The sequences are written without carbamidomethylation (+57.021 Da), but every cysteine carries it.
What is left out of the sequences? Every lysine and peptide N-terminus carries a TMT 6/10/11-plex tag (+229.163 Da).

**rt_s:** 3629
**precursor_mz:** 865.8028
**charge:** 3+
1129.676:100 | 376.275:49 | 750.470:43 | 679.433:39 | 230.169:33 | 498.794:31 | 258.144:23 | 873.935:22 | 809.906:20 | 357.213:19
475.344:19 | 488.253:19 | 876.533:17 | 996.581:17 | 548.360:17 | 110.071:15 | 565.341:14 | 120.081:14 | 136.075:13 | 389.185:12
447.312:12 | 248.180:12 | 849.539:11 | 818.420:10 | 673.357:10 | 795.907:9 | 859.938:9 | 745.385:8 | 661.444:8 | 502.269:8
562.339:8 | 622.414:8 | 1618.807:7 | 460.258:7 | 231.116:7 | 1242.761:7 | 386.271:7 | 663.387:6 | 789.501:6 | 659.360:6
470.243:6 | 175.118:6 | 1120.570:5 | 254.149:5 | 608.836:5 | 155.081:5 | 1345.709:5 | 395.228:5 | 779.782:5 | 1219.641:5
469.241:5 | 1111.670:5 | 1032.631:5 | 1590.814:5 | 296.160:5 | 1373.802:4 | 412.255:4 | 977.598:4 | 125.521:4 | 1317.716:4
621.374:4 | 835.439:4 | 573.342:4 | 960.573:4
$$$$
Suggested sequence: RPWLVDYGESGEQVAGFVK (99%)
Monoisotopic mass: 2594.3899 Da
Mass error: -1.3 ppm
Bonds covered: 12 of 18
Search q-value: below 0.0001
Protein's organism: Mus musculus
Observed mass: 2594.387 Da
Stretches of unproven order: P2-D6, Y7-G8, S10-G11
Explained peaks: 376.275 (y1), 475.344 (y2), 622.414 (y3), 679.433 (y4), 750.470 (y5), 849.539 (y6), 977.598 (y7), 386.271 (b1), 996.581 (b6), 498.794 (b6 2+), 608.836 (b8 2+), 1345.709 (b9), 673.357 (b9 2+), 745.385 (b11 2+), 1618.807 (b12), 809.906 (b12 2+), 873.935 (b13 2+), 960.573 (y7-NH3), 1317.716 (a9), 1590.814 (a12), 120.081 (imm F), 136.075 (imm Y), 230.169 (tag ion)

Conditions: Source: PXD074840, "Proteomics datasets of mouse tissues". This sample is of Mus musculus origin. Tissue-resolved proteome and N-glycoproteome atlas of adult male and female C57BL/6N mice across many tissues. Each tissue was analysed as a TMT 11-plex set of five males and five females plus a pooled reference. The sample: strain: C57BL/6N; sex: male and female mixed in TMT set. The protease used was trypsin. Instrument: Orbitrap Exploris 240; fragmentation: HCD.